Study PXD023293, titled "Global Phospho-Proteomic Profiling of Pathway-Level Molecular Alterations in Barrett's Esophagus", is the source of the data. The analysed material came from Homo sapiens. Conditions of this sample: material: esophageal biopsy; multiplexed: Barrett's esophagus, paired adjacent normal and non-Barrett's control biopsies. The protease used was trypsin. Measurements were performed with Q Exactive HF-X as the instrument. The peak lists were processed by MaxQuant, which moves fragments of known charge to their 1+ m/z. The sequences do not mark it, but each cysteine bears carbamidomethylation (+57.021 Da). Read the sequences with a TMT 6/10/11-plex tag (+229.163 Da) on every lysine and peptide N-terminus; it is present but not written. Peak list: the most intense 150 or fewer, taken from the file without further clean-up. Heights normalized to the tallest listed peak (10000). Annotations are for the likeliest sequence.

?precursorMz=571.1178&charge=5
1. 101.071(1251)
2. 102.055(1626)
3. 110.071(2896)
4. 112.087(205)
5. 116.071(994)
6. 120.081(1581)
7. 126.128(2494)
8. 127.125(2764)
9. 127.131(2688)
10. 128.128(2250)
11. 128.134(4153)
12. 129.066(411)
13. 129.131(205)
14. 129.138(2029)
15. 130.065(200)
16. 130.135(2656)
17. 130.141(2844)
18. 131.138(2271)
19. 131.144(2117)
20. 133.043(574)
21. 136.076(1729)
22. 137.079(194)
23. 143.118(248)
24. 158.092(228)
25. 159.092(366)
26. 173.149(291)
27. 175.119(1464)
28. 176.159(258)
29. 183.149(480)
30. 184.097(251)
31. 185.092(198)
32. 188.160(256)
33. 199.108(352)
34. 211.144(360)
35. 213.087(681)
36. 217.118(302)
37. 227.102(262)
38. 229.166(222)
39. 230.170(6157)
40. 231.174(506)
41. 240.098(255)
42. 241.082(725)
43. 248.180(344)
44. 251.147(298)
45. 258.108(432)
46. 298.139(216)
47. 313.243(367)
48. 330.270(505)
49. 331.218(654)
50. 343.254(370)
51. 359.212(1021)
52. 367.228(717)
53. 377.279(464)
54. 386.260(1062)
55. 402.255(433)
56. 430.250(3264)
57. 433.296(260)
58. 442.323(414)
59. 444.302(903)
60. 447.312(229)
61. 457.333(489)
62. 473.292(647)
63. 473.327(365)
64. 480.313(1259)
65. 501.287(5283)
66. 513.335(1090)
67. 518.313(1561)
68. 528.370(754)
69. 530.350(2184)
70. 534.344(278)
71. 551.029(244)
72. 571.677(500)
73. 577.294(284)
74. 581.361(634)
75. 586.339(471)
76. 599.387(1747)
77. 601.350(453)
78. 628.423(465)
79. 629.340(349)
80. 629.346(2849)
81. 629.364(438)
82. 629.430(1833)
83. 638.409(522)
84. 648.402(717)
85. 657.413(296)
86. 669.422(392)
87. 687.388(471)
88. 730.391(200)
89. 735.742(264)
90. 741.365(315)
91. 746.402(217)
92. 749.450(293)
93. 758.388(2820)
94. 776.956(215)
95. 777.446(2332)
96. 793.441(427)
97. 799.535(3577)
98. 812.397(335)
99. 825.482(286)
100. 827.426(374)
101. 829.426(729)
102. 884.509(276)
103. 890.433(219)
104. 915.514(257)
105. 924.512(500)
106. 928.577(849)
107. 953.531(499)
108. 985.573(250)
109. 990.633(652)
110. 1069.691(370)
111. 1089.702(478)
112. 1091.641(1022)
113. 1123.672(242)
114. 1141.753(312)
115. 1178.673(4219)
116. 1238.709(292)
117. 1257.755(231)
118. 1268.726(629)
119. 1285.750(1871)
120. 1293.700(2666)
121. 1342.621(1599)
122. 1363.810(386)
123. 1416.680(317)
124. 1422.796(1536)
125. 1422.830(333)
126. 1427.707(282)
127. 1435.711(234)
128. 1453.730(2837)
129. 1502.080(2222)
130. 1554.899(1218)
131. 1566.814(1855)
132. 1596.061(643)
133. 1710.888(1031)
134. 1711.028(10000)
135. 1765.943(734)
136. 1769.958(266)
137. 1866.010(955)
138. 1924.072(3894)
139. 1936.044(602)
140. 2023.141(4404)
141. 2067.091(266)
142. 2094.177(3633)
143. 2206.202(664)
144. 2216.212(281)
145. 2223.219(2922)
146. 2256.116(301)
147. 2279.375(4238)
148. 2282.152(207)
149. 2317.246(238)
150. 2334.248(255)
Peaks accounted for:
433.30,y2
530.35,y3
799.54,y5
928.58,y6
1091.64,y7
1178.67,y8
1293.70,y9
1453.73,y10
1566.81,y11
1924.07,y12
2023.14,y13
2094.18,y14
2223.22,y15
359.21,b1
430.25,b2
501.29,b3
629.35,b4
758.39,b5
829.43,b6
1285.75,b8
669.42,y4-NH3
1435.71,y10-H2O
953.53,y12-H2O++
2206.20,y15-NH3
2334.25,y16-NH3
741.37,b5-NH3
812.40,b6-NH3
1268.73,b8-NH3
331.22,a1
402.26,a2
473.29,a3
601.35,a4
730.39,a5
1257.76,a8
240.10,int. QE-H2O
258.11,int. QE
457.33,int. VK
528.37,int. AVK
657.41,int. EAVK
746.40,int. KLCD
101.07,immonium Q
102.06,immonium E
112.09,immonium R-NH3
133.04,immonium C(cam)
136.08,immonium Y
230.17,cleaved tag
126.13,tag reporter
127.13,tag reporter
127.13,tag reporter
128.13,tag reporter
128.13,tag reporter
129.13,tag reporter
129.14,tag reporter
130.14,tag reporter
130.14,tag reporter
131.14,tag reporter
131.14,tag reporter
137.08,immonium Y isotope
231.17,cleaved tag isotope
Best hit: EAAQEAVKLCDSYEIRPGK
Match probability: 99%
Calculated mass: 2850.5518 Da
Error: +0.3 ppm
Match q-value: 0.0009
Taxon: Homo sapiens
Precursor neutral mass: 2850.553 Da
Residues whose order the peaks leave open: I15-R16, G18-K19